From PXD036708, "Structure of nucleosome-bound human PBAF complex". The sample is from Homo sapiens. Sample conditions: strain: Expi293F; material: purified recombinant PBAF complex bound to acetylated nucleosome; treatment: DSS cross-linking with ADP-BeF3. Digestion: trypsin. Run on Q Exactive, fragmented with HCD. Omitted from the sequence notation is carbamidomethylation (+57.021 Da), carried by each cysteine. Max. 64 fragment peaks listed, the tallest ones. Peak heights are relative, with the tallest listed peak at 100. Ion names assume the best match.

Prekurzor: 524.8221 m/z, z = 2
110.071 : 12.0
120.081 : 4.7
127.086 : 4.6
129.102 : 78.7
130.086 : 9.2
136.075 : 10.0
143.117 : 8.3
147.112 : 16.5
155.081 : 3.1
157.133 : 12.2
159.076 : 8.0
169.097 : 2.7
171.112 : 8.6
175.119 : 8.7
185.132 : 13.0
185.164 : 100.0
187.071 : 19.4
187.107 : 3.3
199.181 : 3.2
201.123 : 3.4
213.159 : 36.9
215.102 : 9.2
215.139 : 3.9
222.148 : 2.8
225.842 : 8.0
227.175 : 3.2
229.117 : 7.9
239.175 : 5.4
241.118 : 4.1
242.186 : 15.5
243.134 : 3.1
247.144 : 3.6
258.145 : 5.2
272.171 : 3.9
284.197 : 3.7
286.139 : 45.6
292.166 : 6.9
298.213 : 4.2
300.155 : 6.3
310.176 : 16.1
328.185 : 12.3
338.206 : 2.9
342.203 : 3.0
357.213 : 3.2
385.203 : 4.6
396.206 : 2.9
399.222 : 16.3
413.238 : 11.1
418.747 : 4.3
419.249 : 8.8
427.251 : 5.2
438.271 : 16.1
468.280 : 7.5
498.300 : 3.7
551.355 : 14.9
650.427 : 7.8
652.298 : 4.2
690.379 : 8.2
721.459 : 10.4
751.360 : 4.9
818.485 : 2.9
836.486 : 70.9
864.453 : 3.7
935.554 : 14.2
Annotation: 129.102 = y1-H2O+ | 130.086 = y1-NH3+ | 136.075 = Y immonium | 143.117 = internal AV-CO | 147.112 = y1+ | 159.076 = internal DA-CO | 171.112 = internal AV | 185.164 = a2+ | 187.071 = internal DA | 187.107 = internal VD-CO | 213.159 = b2+ | 215.102 = internal VD | 242.186 = internal IK | 284.197 = internal AVI | 286.139 = internal VDA | 292.166 = y2-H2O+ | 310.176 = y2+ | 328.185 = b3+ | 399.222 = b4+ | 418.747 = y7++ | 438.271 = y3+ | 468.280 = y8++ | 551.355 = y4+ | 650.427 = y5+ | 721.459 = y6+ | 836.486 = y7+ | 935.554 = y8+
Suggested sequence: IVDAVIKYK - 99%
PTMs: none
Mass error: -3.0 ppm
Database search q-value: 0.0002
Taxon: Homo sapiens
Observed mass: 1047.630 Da